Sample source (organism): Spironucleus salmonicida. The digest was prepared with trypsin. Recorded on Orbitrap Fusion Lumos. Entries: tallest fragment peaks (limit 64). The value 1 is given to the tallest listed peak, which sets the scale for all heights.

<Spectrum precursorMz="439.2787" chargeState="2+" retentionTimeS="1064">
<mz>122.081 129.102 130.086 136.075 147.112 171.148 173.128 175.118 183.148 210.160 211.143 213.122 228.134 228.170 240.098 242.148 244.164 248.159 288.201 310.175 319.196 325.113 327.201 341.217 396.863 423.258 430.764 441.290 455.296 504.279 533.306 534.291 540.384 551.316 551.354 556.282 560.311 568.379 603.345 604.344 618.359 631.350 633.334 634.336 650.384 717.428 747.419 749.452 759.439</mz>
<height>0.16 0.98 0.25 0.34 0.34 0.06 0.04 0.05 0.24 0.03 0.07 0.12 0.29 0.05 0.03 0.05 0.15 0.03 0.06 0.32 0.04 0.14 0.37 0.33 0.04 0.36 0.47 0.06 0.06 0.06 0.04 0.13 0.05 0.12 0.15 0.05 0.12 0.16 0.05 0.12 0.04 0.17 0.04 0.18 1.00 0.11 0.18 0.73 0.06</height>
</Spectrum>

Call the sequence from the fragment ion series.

Precursor m/z 439.2787, charge 2+, neutral mass 876.543 Da.

y series | from C-terminus | start H2O + H+ (19.018):
y1 147.112: +128.094 = K
y2 310.175: +163.063 = Y
y3 423.258: +113.083 = L/I
y4 551.316: +128.058 = Q
y5 650.384: +99.068 = V
y6 749.452: +99.068 = V
Step from the final y ion to the whole peptide (MH+): 128.10 = K

b series, N-terminal residue first, counted from a proton (1.007):
b2 228.170: +227.163 = possibly K + V (order not shown)
b4 455.296: +227.126 = possibly A + R, or L/I + N, or Q + V (order not shown)
b5 568.379: +113.083 = L/I
Gap between the last b ion and the whole peptide (MH+, less water): 291.16 = possibly K + Y (order not shown)

Result: KVVQLYK, 876.543 Da (calculated). The masses do not tell L from I, so that choice is not read from the ladders.

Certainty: 0.99
Peaks accounted for: 147.112 = y1, 310.175 = y2, 423.258 = y3, 551.316 = y4, 650.384 = y5, 749.452 = y6, 228.170 = b2, 455.296 = b4, 568.379 = b5, 129.102 = y1-H2O, 130.086 = y1-NH3, 533.306 = y4-H2O, 534.291 = y4-NH3, 210.160 = b2-H2O, 211.143 = b2-NH3, 551.354 = b5-NH3, 540.384 = a5, 430.764 = prec-NH3^2, 228.134 = int(VQ), 242.148 = int(QL), 327.201 = int(VVQ), 341.217 = int(VQL), 504.279 = int(VQLY), 136.075 = immonium Y